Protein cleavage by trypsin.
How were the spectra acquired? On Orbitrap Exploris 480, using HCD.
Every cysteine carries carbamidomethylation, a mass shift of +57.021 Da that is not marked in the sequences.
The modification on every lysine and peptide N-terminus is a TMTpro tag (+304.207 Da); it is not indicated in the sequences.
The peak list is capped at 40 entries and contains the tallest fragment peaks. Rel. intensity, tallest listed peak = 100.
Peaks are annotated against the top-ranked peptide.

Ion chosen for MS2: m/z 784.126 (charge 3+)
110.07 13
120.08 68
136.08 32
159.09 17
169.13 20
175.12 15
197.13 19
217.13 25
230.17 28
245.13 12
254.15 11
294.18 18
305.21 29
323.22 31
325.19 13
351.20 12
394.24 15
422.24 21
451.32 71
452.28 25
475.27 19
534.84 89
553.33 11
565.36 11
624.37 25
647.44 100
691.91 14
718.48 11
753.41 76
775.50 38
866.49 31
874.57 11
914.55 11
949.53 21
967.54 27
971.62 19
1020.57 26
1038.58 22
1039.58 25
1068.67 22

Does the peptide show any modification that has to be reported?
Modifications to report: none.

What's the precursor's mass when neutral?
2349.356 Da = 3 × (m/z − 1.00728).

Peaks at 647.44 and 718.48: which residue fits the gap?
Spacing 71.04 -> alanine (A), residue mass 71.04.

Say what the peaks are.
451.32: y1 +K
647.44: y3 +PV
718.48: y4 +A
775.50: y5 +G
874.57: y6 +V
971.62: y7 +P
1068.67: y8 +P
534.84: y8++
452.28: b1 +F
553.33: b2 +T
624.37: b3 +A
753.41: b4 +E
866.49: b5 +L
967.54: b6 +T
1038.58: b7 +A
949.53: b6-H2O
1020.57: b7-H2O
169.13: PV-CO internal
197.13: PV internal
217.13: PF-CO internal
245.13: PF internal
254.15: PVG internal
294.18: PPV internal
325.19: PVGA internal
351.20: PPVG internal
422.24: PPVGA internal
120.08: immonium F
305.21: whole tag
1039.58: b7 iso1

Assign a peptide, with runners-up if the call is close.
* FTAELTAPFPPVGAPVK (confidence 99%)

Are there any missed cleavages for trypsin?
No site was missed.